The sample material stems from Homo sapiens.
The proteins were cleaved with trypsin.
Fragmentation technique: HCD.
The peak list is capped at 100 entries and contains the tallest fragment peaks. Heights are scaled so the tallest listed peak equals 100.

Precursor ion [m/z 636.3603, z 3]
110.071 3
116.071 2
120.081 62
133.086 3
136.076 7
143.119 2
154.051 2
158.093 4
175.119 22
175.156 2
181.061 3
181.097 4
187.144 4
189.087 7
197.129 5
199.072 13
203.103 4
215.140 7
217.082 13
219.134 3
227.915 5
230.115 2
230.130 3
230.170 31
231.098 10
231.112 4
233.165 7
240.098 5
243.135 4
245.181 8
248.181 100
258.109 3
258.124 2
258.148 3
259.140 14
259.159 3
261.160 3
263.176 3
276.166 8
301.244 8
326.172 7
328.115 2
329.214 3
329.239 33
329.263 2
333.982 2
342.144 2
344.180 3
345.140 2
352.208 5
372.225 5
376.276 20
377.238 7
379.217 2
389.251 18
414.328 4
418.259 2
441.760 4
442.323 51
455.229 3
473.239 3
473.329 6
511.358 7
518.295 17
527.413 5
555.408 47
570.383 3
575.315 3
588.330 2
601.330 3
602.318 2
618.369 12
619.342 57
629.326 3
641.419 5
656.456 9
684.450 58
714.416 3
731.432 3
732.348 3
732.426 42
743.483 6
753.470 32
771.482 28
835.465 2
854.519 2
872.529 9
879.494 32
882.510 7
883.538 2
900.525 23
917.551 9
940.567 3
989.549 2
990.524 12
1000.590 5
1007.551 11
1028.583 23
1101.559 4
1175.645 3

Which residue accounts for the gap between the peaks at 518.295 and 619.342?
The residue matching the gap of 101.047 is threonine (T), residue mass 101.048.

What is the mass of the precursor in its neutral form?
1906.059 Da, which is the difference m/z − 1.00728 multiplied by 3.

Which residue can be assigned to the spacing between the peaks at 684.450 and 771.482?
The spacing comes out at 87.032. That corresponds to serine (S), residue mass 87.032.

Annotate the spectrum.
[(120.081, "F immonium"), (158.093, "y(1)-NH3"), (175.119, "y(1)"), (187.144, "internal LT-CO"), (189.087, "internal ES-CO"), (197.129, "internal LT-H2O"), (199.072, "internal ES-H2O"), (203.103, "internal TE-CO"), (215.140, "internal LT"), (217.082, "internal ES"), (230.115, "internal EQ-CO"), (230.170, "tag ion"), (231.098, "internal TE"), (233.165, "internal FL-CO"), (240.098, "internal EQ-H2O"), (243.135, "internal LE"), (258.109, "internal EQ"), (259.140, "y(2)-NH3"), (261.160, "internal FL"), (276.166, "y(2)"), (301.244, "a(1)"), (326.172, "internal LTE-H2O"), (329.239, "b(1)"), (344.180, "internal LTE"), (345.140, "internal SEQ"), (372.225, "y(3)-NH3"), (389.251, "y(3)"), (414.328, "a(2)"), (442.323, "b(2)"), (518.295, "y(4)"), (527.413, "a(3)"), (555.408, "b(3)"), (601.330, "y(5)-H2O"), (602.318, "y(5)-NH3"), (619.342, "y(5)"), (656.456, "a(4)"), (684.450, "b(4)"), (714.416, "y(6)-H2O"), (732.426, "y(6)"), (743.483, "a(5)"), (753.470, "b(5)-H2O"), (771.482, "b(5)"), (872.529, "a(6)"), (879.494, "y(7)"), (882.510, "b(6)-H2O"), (900.525, "b(6)"), (989.549, "y(8)-H2O"), (990.524, "y(8)-NH3"), (1000.590, "a(7)"), (1007.551, "y(8)"), (1028.583, "b(7)"), (1175.645, "b(8)")]

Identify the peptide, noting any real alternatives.
[+229.1629]-VLLESEQFLTELTR
Confidence in the match: 0.99

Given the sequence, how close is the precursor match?
By calculation the m/z is 636.3611, which means an error of -1.2 ppm.

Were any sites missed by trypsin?
No site was missed.

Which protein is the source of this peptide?
Signal recognition particle 14 kDa protein (SRP14, P37108), residues 2 to 15.

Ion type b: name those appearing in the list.
b1, b2, b3, b4, b5, b6, b7 and b8.